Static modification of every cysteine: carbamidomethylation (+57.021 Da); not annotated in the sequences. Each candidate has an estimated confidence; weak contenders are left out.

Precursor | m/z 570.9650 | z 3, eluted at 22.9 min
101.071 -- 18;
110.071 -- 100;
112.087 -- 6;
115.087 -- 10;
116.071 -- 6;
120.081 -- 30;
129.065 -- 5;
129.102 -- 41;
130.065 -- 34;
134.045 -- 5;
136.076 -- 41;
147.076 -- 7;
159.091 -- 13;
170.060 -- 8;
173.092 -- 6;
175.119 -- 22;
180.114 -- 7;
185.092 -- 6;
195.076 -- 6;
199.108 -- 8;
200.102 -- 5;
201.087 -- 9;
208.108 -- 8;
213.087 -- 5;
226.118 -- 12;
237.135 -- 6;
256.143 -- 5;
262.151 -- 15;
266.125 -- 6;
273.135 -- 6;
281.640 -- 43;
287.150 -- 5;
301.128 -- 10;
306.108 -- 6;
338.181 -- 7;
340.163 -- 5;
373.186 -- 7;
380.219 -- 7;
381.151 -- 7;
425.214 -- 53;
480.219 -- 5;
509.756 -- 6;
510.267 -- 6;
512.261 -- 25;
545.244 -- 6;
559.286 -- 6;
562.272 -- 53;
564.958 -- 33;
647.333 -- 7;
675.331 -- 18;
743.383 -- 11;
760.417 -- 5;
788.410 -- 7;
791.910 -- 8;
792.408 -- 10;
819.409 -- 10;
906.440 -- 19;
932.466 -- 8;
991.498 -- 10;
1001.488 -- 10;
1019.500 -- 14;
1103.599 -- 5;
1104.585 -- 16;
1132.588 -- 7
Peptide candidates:
1. QPFRYISGSIHYSR, near certain, 99%
Error: +5.5 ppm | Protein's organism: Homo sapiens | Measured neutral mass: 1709.873 Da | Stretches of unproven order: R4-Y5, G8-S9
Peak assignments:
ion	m/z
a1	101.071
Imm-H	110.071
Imm-R-17	112.087
Imm-F	120.081
Imm-Y	136.076
y1	175.119
b2-18	208.108
b2	226.118
b4-18(2+)	256.143
y2	262.151
internal-HY-28	273.135
y4(2+)	281.640
internal-HY	301.128
y5(2+)	338.181
b3	373.186
y3	425.214
b9-18(2+)	509.756
y9(2+)	510.267
b4-17	512.261
y4-17	545.244
y4	562.272
precursor-18(3+)	564.958
y12(2+)	743.383
b6-17	788.410
y13(2+)	791.910
y13(2+) 13C	792.408
y7	819.409
y8	906.440
b8-17	932.466
b9-17	1019.500
b10-17	1132.588

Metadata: Sample origin: Homo sapiens. Conditions of this sample: strain: EBV-transformed B-lymphoblastoid cell line; material: cells; medium: RPMI with 10% fetal calf serum; extract: HLA-DQ bound peptides, anti-DQ affinity purification and acid elution; method: nano-LC C18, Q Exactive data-dependent acquisition, positive mode. Acquired with HCD fragmentation.